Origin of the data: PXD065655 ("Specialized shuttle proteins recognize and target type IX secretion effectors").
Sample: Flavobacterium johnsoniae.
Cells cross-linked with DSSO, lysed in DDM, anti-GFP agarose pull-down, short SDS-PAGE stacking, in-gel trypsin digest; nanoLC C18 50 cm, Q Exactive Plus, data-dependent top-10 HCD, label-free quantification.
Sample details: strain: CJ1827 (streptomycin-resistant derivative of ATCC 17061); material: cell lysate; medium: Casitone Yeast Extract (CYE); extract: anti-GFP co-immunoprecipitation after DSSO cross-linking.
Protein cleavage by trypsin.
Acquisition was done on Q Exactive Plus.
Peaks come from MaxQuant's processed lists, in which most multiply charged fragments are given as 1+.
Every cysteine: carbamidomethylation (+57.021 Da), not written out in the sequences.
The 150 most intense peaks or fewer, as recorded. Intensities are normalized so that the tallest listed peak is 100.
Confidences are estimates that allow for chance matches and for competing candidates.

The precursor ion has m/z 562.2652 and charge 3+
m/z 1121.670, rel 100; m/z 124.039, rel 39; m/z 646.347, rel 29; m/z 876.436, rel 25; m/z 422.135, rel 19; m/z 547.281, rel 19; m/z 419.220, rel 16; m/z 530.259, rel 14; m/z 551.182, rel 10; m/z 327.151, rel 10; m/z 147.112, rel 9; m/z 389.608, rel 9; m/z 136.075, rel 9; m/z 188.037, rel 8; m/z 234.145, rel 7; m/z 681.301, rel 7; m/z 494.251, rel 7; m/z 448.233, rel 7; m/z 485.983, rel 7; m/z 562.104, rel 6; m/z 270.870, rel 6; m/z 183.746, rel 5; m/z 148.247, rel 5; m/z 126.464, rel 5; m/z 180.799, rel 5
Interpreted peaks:
y1 +K 147.112
y2 +S 234.145
y4 +AN 419.220
y5 +Q 547.281
y6 +V 646.347
y8 +TE 876.436
y5-NH3 530.259
b3-NH3 422.135
b4-NH3 551.182
immonium Y 136.075
Best match: QYM[Oxidation]EIQTEVQANSK - near certain
Modified residues: oxidation on M3 | Monoisotopic mass: 1683.7774 Da | Share of listed intensity explained: 41% | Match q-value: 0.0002 | Residues the ladder does not order: Q1-Q6, T7-E8, A11-N12